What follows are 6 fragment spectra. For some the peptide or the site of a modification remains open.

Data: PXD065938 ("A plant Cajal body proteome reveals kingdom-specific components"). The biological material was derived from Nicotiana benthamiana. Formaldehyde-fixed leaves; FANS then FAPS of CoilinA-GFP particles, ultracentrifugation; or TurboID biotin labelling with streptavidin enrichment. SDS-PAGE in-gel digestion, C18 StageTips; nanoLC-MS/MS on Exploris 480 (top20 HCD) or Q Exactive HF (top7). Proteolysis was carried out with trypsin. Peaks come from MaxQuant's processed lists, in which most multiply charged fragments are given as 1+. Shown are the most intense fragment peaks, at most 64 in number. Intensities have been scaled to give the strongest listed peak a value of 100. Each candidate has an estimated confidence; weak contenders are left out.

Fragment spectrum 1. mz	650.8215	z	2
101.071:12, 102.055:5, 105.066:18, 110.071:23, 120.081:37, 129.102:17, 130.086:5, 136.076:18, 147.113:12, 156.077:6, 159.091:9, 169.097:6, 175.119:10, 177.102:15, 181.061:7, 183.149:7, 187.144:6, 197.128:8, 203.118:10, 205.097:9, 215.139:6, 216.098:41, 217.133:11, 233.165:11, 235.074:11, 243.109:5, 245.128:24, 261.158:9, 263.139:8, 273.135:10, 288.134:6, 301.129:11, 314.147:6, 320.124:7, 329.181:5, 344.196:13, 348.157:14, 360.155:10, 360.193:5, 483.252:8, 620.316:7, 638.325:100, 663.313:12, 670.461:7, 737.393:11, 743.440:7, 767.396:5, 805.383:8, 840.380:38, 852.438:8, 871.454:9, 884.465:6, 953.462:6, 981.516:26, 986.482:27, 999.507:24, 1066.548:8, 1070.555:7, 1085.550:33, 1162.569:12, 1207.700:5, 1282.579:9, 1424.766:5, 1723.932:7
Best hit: SQVDSFTEFLK
Certainty: 0.90
Calculated mass: 1299.6347 Da
Labelled peaks:
101.07: Imm-Q
102.06: Imm-E
120.08: Imm-F
129.10: y1-H2O
130.09: y1-NH3
147.11: y1
216.10: b2
767.40: y6-NH3
871.45: y7
986.48: y8
1085.55: y9

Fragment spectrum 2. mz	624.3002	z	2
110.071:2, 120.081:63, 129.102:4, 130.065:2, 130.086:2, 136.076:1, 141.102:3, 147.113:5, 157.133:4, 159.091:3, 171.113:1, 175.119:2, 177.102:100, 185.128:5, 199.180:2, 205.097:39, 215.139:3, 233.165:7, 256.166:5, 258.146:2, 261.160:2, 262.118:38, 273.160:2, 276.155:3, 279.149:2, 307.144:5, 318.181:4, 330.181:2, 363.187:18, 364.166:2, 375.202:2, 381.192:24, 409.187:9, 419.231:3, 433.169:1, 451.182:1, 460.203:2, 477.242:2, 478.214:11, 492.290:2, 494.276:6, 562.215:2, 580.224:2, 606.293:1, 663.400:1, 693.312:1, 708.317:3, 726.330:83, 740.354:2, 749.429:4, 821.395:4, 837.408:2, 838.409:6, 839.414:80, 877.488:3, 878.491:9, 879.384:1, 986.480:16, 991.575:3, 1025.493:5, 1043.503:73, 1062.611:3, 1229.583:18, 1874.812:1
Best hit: GFGFITFDSEK
Certainty: 0.99
Calculated mass: 1246.5870 Da
Source protein: Heterogeneous nuclear ribonucleoprotein 1 (LOC104222707, A0A1U7VWW5)
Labelled peaks:
120.08: Imm-F
129.10: y1-H2O
130.09: y1-NH3
147.11: y1
177.10: a2
205.10: b2
215.14: internal-IT
233.17: internal-FI-CO
258.15: y2-H2O
261.16: internal-FI
262.12: b3
276.16: y2
318.18: internal-GFI
363.19: y3
381.19: a4
409.19: b4
419.23: internal-GFIT
451.18: internal-TFDS
460.20: y4-H2O
478.21: y4
708.32: y6-H2O
726.33: y6
821.40: y7-H2O
839.41: y7
986.48: y8
1025.49: y9-H2O
1043.50: y9

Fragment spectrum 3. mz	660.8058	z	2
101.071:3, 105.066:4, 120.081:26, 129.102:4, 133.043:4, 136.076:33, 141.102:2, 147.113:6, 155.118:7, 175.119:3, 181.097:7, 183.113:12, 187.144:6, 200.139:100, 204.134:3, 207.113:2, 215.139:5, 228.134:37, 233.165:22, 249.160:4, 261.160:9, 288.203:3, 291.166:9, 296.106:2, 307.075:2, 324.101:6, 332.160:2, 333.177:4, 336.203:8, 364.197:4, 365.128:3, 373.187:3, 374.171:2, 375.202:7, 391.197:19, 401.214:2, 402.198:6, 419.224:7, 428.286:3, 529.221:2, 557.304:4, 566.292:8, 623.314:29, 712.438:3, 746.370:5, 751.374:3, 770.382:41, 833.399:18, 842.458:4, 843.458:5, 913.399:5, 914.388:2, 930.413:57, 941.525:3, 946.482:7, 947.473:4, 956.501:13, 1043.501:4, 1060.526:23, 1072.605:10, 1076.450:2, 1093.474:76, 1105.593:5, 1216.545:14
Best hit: NLYC(cam)FGFQSGK
Certainty: 0.99
Calculated mass: 1319.5969 Da
Labelled peaks:
101.07: Imm-Q
120.08: Imm-F
129.10: y1-H2O
133.04: Imm-C(cam)
136.08: Imm-Y
147.11: y1
200.14: a2
204.13: y2
228.13: b2
291.17: y3
296.11: internal-YC(cam)-CO
324.10: internal-YC(cam)
365.13: internal-C(cam)FG
373.19: b3-H2O
374.17: b3-NH3
391.20: b3
401.21: y4-H2O
402.20: y4-NH3
419.22: y4
566.29: y5
623.31: y6
770.38: y7
930.41: y8
1076.45: y9-NH3
1093.47: y9

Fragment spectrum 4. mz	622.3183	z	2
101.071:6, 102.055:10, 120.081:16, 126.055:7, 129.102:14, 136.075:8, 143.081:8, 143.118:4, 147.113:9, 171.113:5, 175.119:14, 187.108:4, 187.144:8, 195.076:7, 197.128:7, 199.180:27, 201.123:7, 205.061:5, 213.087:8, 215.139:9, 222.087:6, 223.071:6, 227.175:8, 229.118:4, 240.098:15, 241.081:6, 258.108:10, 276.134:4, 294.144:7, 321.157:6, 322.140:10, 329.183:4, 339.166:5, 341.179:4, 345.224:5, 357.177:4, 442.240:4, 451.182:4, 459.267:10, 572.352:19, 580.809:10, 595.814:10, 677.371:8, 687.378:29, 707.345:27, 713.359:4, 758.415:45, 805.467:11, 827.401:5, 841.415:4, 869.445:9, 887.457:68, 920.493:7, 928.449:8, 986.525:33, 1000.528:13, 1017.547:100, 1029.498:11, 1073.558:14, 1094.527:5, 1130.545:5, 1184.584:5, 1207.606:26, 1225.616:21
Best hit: ITTSQAFNSFK
Certainty: 0.90
Calculated mass: 1242.6245 Da
Labelled peaks:
101.07: Imm-Q
120.08: Imm-F
129.10: y1-H2O
147.11: y1
187.14: a2
197.13: b2-H2O
215.14: b2
713.36: y6
841.42: y7
928.45: y8
1029.50: y9
1130.55: y10

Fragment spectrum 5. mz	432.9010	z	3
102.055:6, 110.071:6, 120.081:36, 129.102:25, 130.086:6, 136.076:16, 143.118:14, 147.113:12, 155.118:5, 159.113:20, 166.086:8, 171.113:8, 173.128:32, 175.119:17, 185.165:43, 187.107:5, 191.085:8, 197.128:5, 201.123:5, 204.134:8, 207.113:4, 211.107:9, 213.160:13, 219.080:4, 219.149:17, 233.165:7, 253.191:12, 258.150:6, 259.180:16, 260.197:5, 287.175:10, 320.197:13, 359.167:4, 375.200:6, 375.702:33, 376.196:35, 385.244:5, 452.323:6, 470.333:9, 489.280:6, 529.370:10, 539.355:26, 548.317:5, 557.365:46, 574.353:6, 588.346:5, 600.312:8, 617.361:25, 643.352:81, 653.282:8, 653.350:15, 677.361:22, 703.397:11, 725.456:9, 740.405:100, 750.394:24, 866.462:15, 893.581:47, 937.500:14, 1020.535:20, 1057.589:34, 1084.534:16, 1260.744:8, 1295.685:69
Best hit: LM(ox)VAYEELKGK
Certainty: 0.80
Also possible: LVM(ox)AYEELKGK 0.10
Two adjacent residues could be the other way round.
Labelled peaks for the first candidate:
102.06: Imm-E
129.10: y1-H2O
130.09: y1-NH3
136.08: Imm-Y
147.11: y1
187.11: y2-NH3
197.13: b2-CH4SO
204.13: y2
574.35: y5
703.40: y6
866.46: y7
937.50: y8

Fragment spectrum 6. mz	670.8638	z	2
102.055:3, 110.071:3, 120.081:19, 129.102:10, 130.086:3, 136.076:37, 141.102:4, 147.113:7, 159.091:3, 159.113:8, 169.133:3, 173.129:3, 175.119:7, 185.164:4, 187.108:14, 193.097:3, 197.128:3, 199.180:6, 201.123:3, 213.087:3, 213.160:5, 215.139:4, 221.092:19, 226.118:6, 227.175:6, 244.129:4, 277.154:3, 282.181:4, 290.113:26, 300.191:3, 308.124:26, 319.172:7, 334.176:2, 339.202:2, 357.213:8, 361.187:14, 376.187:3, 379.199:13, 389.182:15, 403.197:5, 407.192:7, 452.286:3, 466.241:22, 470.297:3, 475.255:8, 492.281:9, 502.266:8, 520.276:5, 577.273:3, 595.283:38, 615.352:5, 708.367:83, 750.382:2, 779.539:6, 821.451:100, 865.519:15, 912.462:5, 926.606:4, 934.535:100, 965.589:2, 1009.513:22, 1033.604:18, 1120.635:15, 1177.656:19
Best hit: YGSVLLLEFGSR
Certainty: 0.99
Calculated mass: 1339.7136 Da
Labelled peaks:
102.06: Imm-E
120.08: Imm-F
136.08: Imm-Y
159.11: internal-SV-CO
175.12: y1
185.16: internal-VL-CO
187.11: internal-SV
193.10: a2
199.18: internal-LL-CO
213.16: internal-VL
221.09: b2
226.12: internal-GSV-H2O
227.18: internal-LL
244.13: internal-GSV
282.18: internal-SVL-H2O
290.11: b3-H2O
300.19: internal-SVL
308.12: b3
319.17: y3
357.21: internal-GSVL
379.20: a4
389.18: b4-H2O
407.19: b4
466.24: y4
492.28: a5
502.27: b5-H2O
520.28: b5
577.27: y5-H2O
595.28: y5
615.35: b6-H2O
708.37: y6
821.45: y7
934.54: y8
1033.60: y9
1120.64: y10
1177.66: y11